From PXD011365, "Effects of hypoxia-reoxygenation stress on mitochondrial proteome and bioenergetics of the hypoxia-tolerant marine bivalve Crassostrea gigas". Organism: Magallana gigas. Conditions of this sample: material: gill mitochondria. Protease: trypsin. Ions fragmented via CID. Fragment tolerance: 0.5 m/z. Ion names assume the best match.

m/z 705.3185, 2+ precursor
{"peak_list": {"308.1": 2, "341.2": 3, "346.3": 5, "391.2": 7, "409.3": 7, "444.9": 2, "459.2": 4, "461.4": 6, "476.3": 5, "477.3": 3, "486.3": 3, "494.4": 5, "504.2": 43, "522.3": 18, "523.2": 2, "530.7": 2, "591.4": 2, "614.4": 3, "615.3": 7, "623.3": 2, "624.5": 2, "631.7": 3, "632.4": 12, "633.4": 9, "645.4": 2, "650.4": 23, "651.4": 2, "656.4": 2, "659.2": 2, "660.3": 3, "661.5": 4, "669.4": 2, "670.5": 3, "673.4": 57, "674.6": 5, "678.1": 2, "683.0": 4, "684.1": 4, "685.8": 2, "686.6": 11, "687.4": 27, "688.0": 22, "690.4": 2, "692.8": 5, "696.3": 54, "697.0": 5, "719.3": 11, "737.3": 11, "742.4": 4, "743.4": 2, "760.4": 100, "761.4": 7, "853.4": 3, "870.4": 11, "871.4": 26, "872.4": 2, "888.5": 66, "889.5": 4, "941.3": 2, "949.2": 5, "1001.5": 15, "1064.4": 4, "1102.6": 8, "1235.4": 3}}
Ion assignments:
| m/z | ion |
|---|---|
| 346.3 | y3+ |
| 461.4 | y4+ |
| 673.4 | y6+ |
| 760.4 | y7+ |
| 888.5 | y8+ |
| 444.9 | y8++ |
| 1001.5 | y9+ |
| 1102.6 | y10+ |
| 308.1 | b3+ |
| 409.3 | b4+ |
| 522.3 | b5+ |
| 650.4 | b6+ |
| 737.3 | b7+ |
| 1064.4 | b10+ |
| 656.4 | y6-NH3+ |
| 742.4 | y7-H2O+ |
| 870.4 | y8-H2O+ |
| 871.4 | y8-NH3+ |
| 391.2 | b4-H2O+ |
| 504.2 | b5-H2O+ |
| 632.4 | b6-H2O+ |
| 719.3 | b7-H2O+ |
| 494.4 | a5+ |
| 696.3 | p-H2O++ |
| 523.2 | b5+ isotope |
| 651.4 | b6+ isotope |
| 674.6 | y6+ isotope |
| 761.4 | y7+ isotope |
| 872.4 | y8-NH3+ isotope |
| 889.5 | y8+ isotope |
Proposed sequence: SGYTIQSPDDGNR
Chance of being right: 99%
Modified residues: none
Formula: C57H88N18O24
Share of listed intensity explained: 76%
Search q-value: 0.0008
Residues whose order the peaks leave open: S1-Y3, P8-D9, G11-R13